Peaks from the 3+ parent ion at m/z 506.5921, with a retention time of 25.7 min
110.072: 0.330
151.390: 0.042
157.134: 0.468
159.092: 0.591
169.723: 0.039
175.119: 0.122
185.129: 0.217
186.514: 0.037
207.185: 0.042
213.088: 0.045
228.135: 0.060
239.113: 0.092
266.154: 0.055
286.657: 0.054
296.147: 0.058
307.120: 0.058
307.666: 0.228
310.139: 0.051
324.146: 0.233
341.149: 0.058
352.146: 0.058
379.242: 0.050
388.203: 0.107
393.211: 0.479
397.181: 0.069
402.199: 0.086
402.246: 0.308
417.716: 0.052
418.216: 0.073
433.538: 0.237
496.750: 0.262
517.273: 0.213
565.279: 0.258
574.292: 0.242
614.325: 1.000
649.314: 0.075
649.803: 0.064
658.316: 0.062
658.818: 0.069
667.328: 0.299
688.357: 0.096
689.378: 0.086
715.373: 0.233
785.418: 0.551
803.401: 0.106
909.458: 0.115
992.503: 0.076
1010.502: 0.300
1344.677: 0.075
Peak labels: 110.07 is immonium H, 157.13 is a2, 159.09 is immonium W, 175.12 is y1, 185.13 is b2, 213.09 is PD internal, 228.14 is QV internal, 239.11 is HT internal, 307.67 is y5^2, 324.15 is WH internal, 341.15 is PDQ internal, 397.18 is TGHT internal, 402.20 is b7^2, 402.25 is y3, 417.72 is y7-H2O^2, 496.75 is y9-H2O^2, 517.27 is y4, 565.28 is y10-H2O^2, 614.33 is y5, 658.32 is y11-H2O^2, 658.82 is y11-H2O^2 iso1, 667.33 is y11^2, 715.37 is y6, 803.40 is b7, 909.46 is y8, 1010.50 is y9
Ranking:
- ALWHTGHTPDQVR | 0.99
Modifications: none
Precursor error: +0.6 ppm
Cleavages seen: 8 of 12
Organism: Homo sapiens
Measured neutral mass: 1516.754 Da
Stretches of unproven order: A1-L2, W3-H4, G6-H7, Q11-V12

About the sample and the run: Sample: Homo sapiens. Fragmentation technique: HCD.